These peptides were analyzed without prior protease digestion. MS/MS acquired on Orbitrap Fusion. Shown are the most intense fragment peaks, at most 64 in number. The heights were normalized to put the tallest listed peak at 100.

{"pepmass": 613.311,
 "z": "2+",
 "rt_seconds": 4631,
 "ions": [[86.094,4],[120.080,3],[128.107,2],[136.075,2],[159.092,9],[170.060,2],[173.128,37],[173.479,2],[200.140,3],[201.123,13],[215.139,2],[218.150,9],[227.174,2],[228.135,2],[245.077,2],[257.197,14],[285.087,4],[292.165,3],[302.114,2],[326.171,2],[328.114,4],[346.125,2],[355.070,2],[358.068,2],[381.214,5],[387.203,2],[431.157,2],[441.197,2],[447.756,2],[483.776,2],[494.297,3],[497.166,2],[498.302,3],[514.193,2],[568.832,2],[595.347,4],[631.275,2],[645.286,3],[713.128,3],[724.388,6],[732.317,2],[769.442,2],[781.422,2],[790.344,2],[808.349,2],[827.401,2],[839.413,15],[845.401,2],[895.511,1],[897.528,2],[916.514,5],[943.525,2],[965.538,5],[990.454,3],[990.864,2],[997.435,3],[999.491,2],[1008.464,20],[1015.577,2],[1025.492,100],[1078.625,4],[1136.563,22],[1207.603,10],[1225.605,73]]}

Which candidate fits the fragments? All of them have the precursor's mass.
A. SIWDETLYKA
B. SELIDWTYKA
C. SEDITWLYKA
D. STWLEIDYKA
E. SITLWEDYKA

A
The number of matched b and y ions is 14 for A, 5 for B, 9 for C, 5 for D and 7 for E.

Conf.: secure
Peak labels: 86.094 -> imm. L/I | 136.075 -> imm. Y | 159.092 -> imm. W | 173.128 -> a2 | 200.140 -> y2-18 | 201.123 -> b2 | 215.139 -> TL internal | 218.150 -> y2 | 245.077 -> DE internal | 292.165 -> YK internal | 302.114 -> WD internal | 328.114 -> DET-18 internal | 346.125 -> DET internal | 381.214 -> y3 | 387.203 -> b3 | 431.157 -> WDE internal | 494.297 -> y4 | 595.347 -> y5 | 631.275 -> b5 | 724.388 -> y6 | 732.317 -> b6 | 827.401 -> b7-18 | 839.413 -> y7 | 845.401 -> b7 | 990.454 -> b8-18 | 1008.464 -> b8 | 1025.492 -> y8 | 1136.563 -> b9 | 1225.605 -> precursor